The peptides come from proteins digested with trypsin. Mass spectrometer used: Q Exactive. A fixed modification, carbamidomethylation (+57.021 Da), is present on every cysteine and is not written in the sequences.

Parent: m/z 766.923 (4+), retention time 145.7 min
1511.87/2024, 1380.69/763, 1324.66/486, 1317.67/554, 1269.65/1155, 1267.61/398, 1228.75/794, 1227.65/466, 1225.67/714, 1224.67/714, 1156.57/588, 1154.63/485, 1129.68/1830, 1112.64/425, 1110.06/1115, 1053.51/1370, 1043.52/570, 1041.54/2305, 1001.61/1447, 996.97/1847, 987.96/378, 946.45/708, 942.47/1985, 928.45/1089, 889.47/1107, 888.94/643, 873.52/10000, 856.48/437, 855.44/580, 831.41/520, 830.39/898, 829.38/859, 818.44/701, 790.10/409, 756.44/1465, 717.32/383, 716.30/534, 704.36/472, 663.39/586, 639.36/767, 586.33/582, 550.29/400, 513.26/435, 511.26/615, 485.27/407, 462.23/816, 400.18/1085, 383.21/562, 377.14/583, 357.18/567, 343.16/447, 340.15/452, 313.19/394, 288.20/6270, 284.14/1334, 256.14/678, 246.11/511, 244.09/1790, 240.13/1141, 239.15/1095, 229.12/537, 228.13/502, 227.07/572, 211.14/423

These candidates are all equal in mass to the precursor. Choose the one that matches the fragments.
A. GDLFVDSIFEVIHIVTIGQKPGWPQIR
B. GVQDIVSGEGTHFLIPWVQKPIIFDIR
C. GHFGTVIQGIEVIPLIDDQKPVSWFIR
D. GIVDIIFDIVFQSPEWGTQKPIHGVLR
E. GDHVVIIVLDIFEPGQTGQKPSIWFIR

Choice B, GVQDIVSGEGTHFLIPWVQKPIIFDIR. The matched b and y ions number 1 for A, 14 for B, 1 for C, 2 for D and 1 for E.

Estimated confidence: firm
What each peak is: 211.14: int. IP, 228.13: int. VQ, 229.12: int. DI, 244.09: int. QD, 256.14: int. PW-CO, 284.14: int. PW, 288.20: y2, 343.16: int. VQD, 357.18: int. QDI, 383.21: int. PWV, 400.18: b4, 485.27: a5, 513.26: b5, 550.29: y4, 639.36: int. PWVQK, 663.39: y5, 756.44: y12++, 818.44: y21+++, 856.48: y7-NH3, 873.52: y7, 942.47: b10, 1001.61: y8, 1043.52: b11, 1112.64: y9-NH3, 1129.68: y9, 1228.75: y10, 1511.87: y12